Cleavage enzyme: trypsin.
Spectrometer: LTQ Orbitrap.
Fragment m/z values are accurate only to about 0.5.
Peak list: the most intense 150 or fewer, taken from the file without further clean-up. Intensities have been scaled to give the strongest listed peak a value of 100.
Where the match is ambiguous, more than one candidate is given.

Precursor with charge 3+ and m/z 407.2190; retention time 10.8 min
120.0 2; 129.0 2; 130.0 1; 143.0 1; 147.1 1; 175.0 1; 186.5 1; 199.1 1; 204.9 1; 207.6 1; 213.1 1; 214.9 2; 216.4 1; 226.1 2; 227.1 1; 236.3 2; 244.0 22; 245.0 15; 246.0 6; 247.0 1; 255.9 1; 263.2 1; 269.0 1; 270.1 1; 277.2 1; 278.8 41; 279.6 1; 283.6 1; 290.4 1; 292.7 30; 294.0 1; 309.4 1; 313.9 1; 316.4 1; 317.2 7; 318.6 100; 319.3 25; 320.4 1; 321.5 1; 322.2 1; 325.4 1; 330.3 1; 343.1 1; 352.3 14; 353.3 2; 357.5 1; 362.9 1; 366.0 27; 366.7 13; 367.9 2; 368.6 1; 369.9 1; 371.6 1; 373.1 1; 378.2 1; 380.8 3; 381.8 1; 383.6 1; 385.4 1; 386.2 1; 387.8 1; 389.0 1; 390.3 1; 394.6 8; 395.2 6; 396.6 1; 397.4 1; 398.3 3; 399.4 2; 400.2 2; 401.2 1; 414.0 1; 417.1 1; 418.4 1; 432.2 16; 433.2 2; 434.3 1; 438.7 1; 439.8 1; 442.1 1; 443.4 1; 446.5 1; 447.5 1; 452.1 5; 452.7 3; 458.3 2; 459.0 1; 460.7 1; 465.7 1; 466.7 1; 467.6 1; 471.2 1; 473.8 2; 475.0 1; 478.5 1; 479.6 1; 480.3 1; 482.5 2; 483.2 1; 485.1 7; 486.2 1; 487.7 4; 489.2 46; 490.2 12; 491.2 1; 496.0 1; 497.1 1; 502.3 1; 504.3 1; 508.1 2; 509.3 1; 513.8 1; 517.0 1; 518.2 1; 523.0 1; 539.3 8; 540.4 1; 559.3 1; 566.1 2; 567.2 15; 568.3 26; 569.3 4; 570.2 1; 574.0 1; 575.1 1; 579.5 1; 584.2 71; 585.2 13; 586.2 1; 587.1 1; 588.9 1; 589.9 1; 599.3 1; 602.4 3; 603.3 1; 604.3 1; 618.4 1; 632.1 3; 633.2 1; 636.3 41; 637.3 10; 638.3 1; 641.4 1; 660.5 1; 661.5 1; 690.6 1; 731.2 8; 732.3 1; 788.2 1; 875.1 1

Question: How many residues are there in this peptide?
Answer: 12 residues in total.

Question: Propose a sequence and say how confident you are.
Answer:
1. AAKDVVFGDAAR - 99%

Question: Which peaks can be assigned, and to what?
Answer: 317.2: y(3)+, 432.2: y(4)+, 489.2: y(5)+, 636.3: y(6)+, 318.6: y(6)++, 539.3: y(10)++, 485.1: b(5)+, 584.2: b(6)+, 292.7: b(6)++, 731.2: b(7)+, 366.0: b(7)++, 394.6: b(8)++, 452.1: b(9)++, 487.7: b(10)++, 567.2: b(6)-NH3+, 433.2: y(4)+ 13C, 486.2: b(5)+ 13C, 490.2: y(5)+ 13C, 585.2: b(6)+ 13C, 637.3: y(6)+ 13C, 732.3: b(7)+ 13C

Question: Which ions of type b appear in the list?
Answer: b5, b6, b7, b8, b9 and b10.

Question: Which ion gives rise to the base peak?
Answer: m/z 318.6 is due to y(6)++, that is, the last 6 residues (FGDAAR), charge 2+.

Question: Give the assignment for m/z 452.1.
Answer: m/z: 452.1 | Ion: b(9)++ | Description: the first 9 residues (AAKDVVFGD), charge 2+

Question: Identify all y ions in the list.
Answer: y3, y4, y5, y6 and y10.